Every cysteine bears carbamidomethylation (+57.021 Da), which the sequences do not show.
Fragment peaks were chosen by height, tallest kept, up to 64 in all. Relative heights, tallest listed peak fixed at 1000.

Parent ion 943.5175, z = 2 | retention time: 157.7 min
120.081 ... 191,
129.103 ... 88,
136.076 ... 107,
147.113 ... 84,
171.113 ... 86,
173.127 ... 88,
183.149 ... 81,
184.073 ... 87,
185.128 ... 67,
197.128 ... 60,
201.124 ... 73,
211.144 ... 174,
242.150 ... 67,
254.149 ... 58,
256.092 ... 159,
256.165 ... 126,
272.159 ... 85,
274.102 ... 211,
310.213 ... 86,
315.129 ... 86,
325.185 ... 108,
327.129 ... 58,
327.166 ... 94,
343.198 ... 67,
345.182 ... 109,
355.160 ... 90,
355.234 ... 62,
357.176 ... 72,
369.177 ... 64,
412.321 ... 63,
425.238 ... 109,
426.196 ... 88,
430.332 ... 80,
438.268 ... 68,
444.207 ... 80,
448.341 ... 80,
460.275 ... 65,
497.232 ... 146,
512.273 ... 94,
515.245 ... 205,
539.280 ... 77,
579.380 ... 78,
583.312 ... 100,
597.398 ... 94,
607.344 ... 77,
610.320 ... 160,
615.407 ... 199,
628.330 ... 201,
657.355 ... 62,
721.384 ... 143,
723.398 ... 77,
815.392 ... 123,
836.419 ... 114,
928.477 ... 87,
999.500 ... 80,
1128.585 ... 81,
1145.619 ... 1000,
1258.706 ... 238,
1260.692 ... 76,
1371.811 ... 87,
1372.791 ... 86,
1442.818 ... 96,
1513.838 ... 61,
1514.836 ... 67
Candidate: GDTVAALLPLVDNFELAK (prob. 0.99)
Formula: C86H140N20O27
Error: +0.4 ppm
Cleavages seen: 10 of 17
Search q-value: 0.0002
From protein: GrpE protein homolog (D9Q98_001737, A0A9D4TVI4)
Residues: 149-166
Neutral mass: 1885.020 Da
Order taken from the database: G1-T3, V4-A5, P9-V11, E15-A17
Fragment annotation: F immonium at 120.08, y1-H2O at 129.10, y1 at 147.11, internal-VA at 171.11, internal-LP-CO at 183.15, internal-AL at 185.13, y2-NH3 at 201.12, internal-LP at 211.14, internal-VAA at 242.15, internal-TVA-H2O at 254.15, b3-H2O at 256.09, internal-AAL at 256.17, internal-TVA at 272.16, b3 at 274.10, internal-PLV at 310.21, internal-TVAA at 343.20, b4-H2O at 355.16, internal-VAAL at 355.23, internal-PLVD at 425.24, b5-H2O at 426.20, b5 at 444.21, y4 at 460.28, b6-H2O at 497.23, b6 at 515.25, internal-PLVDN at 539.28, y5 at 607.34, b7-H2O at 610.32, b7 at 628.33, y6 at 721.38, b8-H2O at 723.40, y7 at 836.42, y10-NH3 at 1128.59, y10 at 1145.62, y11 at 1258.71, y13 at 1442.82

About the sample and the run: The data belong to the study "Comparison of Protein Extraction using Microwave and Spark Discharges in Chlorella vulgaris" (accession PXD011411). Sample species: Chlorella vulgaris. Recorded for this sample: material: whole cells; treatment: spark discharge; extract: pellet; time: directly processed. Enzymatic digestion was performed using trypsin. Peptides were fragmented with HCD and the spectra were recorded on Q Exactive.